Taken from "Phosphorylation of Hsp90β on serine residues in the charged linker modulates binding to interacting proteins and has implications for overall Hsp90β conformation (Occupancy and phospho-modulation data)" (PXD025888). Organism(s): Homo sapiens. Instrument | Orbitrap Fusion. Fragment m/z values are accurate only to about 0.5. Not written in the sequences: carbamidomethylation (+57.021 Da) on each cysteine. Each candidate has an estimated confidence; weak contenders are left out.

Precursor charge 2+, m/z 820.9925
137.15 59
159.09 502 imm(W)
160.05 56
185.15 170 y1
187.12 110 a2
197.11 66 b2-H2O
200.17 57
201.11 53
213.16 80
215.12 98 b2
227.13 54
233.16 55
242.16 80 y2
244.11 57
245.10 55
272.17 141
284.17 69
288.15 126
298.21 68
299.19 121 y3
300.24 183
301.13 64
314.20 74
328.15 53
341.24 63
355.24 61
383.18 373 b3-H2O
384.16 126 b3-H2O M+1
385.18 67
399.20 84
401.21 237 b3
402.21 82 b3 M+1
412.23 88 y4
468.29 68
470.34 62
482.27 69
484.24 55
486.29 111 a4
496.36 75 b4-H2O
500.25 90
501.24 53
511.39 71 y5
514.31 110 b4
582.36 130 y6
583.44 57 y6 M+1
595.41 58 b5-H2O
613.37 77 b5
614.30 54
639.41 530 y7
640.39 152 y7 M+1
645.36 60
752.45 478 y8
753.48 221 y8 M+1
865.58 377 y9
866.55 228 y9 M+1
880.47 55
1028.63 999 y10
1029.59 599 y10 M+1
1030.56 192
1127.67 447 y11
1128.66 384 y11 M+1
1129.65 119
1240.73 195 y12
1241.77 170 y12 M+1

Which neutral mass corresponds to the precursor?
Subtract 1.00728 from the m/z and multiply the result by 2: 1639.970 Da.

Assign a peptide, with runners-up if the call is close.
LTWLVYIIGAVIGGR[Label:13C(6)15N(4)]
Reliability: near certain